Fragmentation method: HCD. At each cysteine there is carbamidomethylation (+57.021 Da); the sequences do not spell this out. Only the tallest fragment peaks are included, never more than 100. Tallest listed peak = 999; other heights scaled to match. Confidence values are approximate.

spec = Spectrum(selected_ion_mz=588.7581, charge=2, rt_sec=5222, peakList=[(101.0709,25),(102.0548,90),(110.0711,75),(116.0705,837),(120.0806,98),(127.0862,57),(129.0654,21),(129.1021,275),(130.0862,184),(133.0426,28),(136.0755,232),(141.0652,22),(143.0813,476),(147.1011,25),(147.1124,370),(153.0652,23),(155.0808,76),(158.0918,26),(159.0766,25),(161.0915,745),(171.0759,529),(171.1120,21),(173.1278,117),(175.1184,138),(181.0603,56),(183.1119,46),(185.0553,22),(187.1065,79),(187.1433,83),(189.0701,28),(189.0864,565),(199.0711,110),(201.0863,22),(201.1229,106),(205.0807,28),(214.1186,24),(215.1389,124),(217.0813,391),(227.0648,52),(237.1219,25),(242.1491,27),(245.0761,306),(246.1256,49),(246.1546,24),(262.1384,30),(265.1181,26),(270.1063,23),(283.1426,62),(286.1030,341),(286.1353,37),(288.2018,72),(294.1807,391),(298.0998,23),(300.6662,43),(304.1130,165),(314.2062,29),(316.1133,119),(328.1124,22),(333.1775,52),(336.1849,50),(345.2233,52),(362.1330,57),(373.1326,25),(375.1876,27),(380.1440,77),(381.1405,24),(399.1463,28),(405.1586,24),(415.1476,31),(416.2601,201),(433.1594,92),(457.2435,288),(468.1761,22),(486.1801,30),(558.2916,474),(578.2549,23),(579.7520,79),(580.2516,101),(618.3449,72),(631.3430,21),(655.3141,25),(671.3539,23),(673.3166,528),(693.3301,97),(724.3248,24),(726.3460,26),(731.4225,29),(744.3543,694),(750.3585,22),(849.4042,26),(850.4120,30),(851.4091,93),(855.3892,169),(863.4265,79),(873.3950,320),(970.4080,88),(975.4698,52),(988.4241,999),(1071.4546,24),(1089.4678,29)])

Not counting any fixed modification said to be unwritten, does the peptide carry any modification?
Yes, it has deamidation on N6.

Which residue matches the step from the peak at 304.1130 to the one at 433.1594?
Spacing 129.0464 -> glutamate (E), residue mass 129.0426.

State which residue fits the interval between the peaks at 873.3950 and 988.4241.
Gap of 115.0291 observed, consistent with residue mass 115.0269 for aspartate (D).

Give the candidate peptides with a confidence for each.
STDEAN[Deamidated]TYFK
Confidence: secure, 99%

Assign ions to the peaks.
988.4241: y8+, 161.0915: a2+, 744.3543: y6+, 189.0864: b2+, 171.0759: b2-H2O+, 673.3166: y5+, 558.2916: y4+, 217.0813: int(TD), 294.1807: y2+, 147.1124: y1+, 286.1030: b3-H2O+, 873.3950: y7+, 245.0761: int(DE), 457.2435: y3+, 129.1021: y1-H2O+, 136.0755: Imm-Y, 130.0862: y1-NH3+, 855.3892: y7-H2O+, 304.1130: b3+, 316.1133: int(DEA), 199.0711: int(TD-H2O), 580.2516: precursor-H2O++ isotope, 120.0806: Imm-F, 433.1594: b4+, 102.0548: Imm-E, 970.4080: y8-H2O+, 579.7520: precursor-H2O++, 380.1440: int(N[Deamidated]TY), 362.1330: int(N[Deamidated]TY-H2O), 227.0648: int(DE-H2O), 415.1476: b4-H2O+, 486.1801: b5-H2O+, 1089.4678: y9+, 726.3460: y6-H2O+, 265.1181: int(TY), 237.1219: int(TY-CO), 405.1586: a4+, 1071.4546: y9-H2O+, 298.0998: int(DEA-H2O), 201.0863: int(EA)

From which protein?
Intelectin-1 (ITLN1, Q8WWA0), residues 18 to 27.